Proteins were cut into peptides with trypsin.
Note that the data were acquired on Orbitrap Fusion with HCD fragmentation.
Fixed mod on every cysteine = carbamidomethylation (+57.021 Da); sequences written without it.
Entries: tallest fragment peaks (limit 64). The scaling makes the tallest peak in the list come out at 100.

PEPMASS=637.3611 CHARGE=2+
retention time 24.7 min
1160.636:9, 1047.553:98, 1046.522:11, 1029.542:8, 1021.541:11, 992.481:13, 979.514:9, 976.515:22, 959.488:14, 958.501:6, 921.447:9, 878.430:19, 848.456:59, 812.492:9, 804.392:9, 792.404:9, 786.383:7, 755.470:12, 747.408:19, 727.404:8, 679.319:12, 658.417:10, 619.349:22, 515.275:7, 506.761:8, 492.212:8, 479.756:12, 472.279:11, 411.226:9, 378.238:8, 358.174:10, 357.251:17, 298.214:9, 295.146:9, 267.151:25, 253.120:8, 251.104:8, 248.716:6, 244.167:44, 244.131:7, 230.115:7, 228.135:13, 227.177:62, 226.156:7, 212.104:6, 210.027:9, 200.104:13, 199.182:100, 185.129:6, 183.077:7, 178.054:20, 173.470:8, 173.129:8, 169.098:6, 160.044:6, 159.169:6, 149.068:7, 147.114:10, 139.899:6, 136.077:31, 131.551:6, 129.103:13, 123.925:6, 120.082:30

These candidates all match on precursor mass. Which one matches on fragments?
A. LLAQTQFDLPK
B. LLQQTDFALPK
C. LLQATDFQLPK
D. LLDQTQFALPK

A
Number of matched b and y ions: 12 for A, 6 for B, 8 for C and 6 for D.

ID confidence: 0.99
Assigned peaks: {"120.082": "immonium F", "129.103": "y(1)-H2O", "147.114": "y(1)", "185.129": "LA internal", "199.182": "a(2)", "200.104": "AQ internal", "212.104": "QT-H2O internal", "226.156": "y(2)-H2O", "227.177": "b(2)", "230.115": "QT internal", "244.167": "y(2)", "298.214": "b(3)", "357.251": "y(3)", "358.174": "QTQ internal", "472.279": "y(4)", "479.756": "y(8)-H2O(2+)", "492.212": "TQFD internal", "515.275": "y(9)-H2O(2+)", "619.349": "y(5)", "747.408": "y(6)", "848.456": "y(7)", "958.501": "y(8)-H2O", "959.488": "y(8)-NH3", "976.515": "y(8)", "1029.542": "y(9)-H2O", "1047.553": "y(9)", "1160.636": "y(10)"}